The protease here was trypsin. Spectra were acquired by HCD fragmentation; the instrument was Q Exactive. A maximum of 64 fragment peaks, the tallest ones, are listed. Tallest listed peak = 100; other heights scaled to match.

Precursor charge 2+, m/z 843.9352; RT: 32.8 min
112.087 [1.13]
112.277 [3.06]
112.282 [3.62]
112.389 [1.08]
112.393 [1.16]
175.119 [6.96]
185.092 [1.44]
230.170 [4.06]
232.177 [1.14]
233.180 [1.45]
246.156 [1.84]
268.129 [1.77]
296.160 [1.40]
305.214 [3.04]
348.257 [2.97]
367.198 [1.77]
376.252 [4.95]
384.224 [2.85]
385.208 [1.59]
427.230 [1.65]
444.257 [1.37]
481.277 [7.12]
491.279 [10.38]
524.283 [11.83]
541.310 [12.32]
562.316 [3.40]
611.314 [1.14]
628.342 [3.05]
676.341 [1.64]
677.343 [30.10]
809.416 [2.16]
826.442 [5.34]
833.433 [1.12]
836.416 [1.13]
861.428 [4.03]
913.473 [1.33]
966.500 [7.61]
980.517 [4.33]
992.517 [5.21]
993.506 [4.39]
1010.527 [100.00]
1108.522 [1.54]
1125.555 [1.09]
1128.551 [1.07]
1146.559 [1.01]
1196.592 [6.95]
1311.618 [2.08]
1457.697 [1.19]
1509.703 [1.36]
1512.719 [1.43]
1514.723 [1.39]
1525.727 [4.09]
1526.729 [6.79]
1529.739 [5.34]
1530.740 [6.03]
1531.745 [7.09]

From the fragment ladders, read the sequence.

The 2+ precursor ion, m/z 843.9352, has neutral mass 1685.856 Da.

y ions, from the C-terminus, starting at water plus a proton (19.018):
y1 175.119: +156.101 = R
y2 246.156: +71.037 = A
y4 444.257: +198.101 = possibly P + T
y5 541.310: +97.053 = P
y6 628.342: +87.032 = S
y8 826.442: +198.100 = possibly P + T
y9 913.473: +87.031 = S
y10 1010.527: +97.054 = P
y11 1125.555: +115.028 = D
y12 1196.592: +71.037 = A
y13 1311.618: +115.026 = D
From the final y ion to the full peptide (MH+): 375.25 = A with the terminal +304.21

From a start of one proton (1.007), the b ions read from the N-terminal end:
b1 376.252: +375.245 = A with the terminal +304.21
b2 491.279: +115.027 = D
b3 562.316: +71.037 = A
b4 677.343: +115.027 = D
b6 861.428: +184.085 = possibly P + S
b(n) 1146.559: +285.131 = possibly E + R, or V + W

These steps get as far as [+304.2071]-ADADPS<198.100>SP<198.101>AR, leaving the gaps open.

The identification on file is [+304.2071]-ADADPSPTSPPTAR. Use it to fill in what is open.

Gap 198.100 -> PT (198.100)
Gap 198.101 -> PT (198.100)
Whole peptide: calculated 1685.855 Da, measured 1685.856.

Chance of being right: 99%
Ion assignments: [(112.087, "Imm-R-NH3"), (175.119, "y_1"), (185.092, "internal PS"), (246.156, "y_2"), (296.160, "internal PPT"), (305.214, "cleaved tag"), (348.257, "a_1"), (367.198, "internal PPTA"), (376.252, "b_1"), (427.230, "y_4-NH3"), (444.257, "y_4"), (491.279, "b_2"), (524.283, "y_5-NH3"), (541.310, "y_5"), (562.316, "b_3"), (611.314, "y_6-NH3"), (628.342, "y_6"), (677.343, "b_4"), (809.416, "y_8-NH3"), (826.442, "y_8"), (833.433, "a_6"), (861.428, "b_6"), (913.473, "y_9"), (992.517, "y_10-H2O"), (993.506, "y_10-NH3"), (1010.527, "y_10"), (1108.522, "y_11-NH3"), (1125.555, "y_11"), (1128.551, "b_9-H2O"), (1146.559, "b_9"), (1196.592, "y_12"), (1311.618, "y_13")]